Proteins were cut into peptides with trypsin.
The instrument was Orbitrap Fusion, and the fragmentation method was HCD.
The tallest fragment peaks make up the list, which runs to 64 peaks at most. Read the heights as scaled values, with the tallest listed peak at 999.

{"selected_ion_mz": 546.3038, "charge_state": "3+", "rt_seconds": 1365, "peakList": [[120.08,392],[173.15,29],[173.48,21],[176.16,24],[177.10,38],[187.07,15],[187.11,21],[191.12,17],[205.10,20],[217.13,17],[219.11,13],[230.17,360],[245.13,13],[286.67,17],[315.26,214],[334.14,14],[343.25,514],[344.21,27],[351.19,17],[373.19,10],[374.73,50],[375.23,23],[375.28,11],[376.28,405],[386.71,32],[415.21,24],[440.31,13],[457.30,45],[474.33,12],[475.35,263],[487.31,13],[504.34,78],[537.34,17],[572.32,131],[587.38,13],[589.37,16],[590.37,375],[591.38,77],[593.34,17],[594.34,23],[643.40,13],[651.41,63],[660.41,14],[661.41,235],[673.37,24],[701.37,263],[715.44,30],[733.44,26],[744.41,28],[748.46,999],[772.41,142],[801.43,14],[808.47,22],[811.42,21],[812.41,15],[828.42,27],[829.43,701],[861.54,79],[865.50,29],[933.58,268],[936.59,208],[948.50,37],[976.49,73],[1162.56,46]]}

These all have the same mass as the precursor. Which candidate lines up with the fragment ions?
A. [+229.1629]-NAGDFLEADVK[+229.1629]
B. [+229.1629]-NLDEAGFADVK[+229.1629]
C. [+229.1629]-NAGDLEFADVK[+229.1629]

Candidate B.

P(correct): 0.99
Fragment assignments: 376.28 -> y1; 475.35 -> y2; 590.37 -> y3; 661.41 -> y4; 808.47 -> y5; 865.50 -> y6; 344.21 -> b1; 457.30 -> b2; 572.32 -> b3; 701.37 -> b4; 772.41 -> b5; 829.43 -> b6; 976.49 -> b7; 1162.56 -> b9; 643.40 -> y4-H2O; 811.42 -> b6-H2O; 812.41 -> b6-NH3; 673.37 -> a4; 744.41 -> a5; 801.43 -> a6; 948.50 -> a7; 177.10 -> int(GF-CO); 187.07 -> int(AD); 191.12 -> int(FA-CO); 205.10 -> int(GF); 219.11 -> int(FA); 334.14 -> int(FAD); 120.08 -> Imm-F; 230.17 -> tag ion